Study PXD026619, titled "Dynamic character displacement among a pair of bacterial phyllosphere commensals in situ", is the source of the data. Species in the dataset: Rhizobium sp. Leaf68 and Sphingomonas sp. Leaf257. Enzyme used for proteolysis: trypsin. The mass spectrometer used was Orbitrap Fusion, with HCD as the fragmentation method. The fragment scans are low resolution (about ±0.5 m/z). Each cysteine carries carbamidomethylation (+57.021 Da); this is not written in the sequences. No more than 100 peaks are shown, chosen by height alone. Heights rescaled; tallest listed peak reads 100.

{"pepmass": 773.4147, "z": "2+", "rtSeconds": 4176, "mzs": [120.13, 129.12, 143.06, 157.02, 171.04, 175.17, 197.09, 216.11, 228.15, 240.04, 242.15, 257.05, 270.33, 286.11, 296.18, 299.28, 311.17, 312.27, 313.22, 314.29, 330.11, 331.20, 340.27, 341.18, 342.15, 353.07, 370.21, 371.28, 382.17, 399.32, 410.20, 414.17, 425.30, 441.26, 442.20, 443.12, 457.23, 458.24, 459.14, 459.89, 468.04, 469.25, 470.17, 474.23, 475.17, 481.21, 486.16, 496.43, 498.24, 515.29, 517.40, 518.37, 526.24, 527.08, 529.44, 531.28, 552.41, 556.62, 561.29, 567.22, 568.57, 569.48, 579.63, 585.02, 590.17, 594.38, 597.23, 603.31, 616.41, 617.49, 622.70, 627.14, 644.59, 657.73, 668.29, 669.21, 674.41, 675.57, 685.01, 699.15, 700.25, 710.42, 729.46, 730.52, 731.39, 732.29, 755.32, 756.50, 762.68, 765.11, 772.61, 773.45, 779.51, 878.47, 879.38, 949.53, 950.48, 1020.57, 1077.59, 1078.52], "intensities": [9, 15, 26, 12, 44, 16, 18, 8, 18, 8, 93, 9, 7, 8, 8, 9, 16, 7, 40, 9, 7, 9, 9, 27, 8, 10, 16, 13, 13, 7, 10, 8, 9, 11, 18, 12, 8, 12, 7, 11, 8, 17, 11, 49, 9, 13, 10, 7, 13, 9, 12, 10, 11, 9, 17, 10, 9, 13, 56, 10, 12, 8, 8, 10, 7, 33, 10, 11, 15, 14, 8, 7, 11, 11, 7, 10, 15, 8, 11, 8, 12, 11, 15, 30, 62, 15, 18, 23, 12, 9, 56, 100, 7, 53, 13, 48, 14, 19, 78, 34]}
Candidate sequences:
* VAAVQGAAFGLSPAMR 99%
Modified residues: none
Theoretical neutral mass: 1544.8133 Da
Precursor error: +1.0 ppm
Observed mass: 1544.815 Da
Annotated peaks: 175.17 (y1); 474.23 (y4); 561.29 (y5); 674.41 (y6); 731.39 (y7); 878.47 (y8); 949.53 (y9); 1020.57 (y10); 1077.59 (y11); 603.31 (y12^2+); 171.04 (b2); 242.15 (b3); 341.18 (b4); 469.25 (b5); 526.24 (b6); 597.23 (b7); 668.29 (b8); 457.23 (y4-17); 143.06 (a2); 313.22 (a4); 441.26 (a5); 120.13 (imm. F); 475.17 (y4 iso1); 675.57 (y6 iso1); 732.29 (y7 iso1); 879.38 (y8 iso1); 950.48 (y9 iso1); 1078.52 (y11 iso1)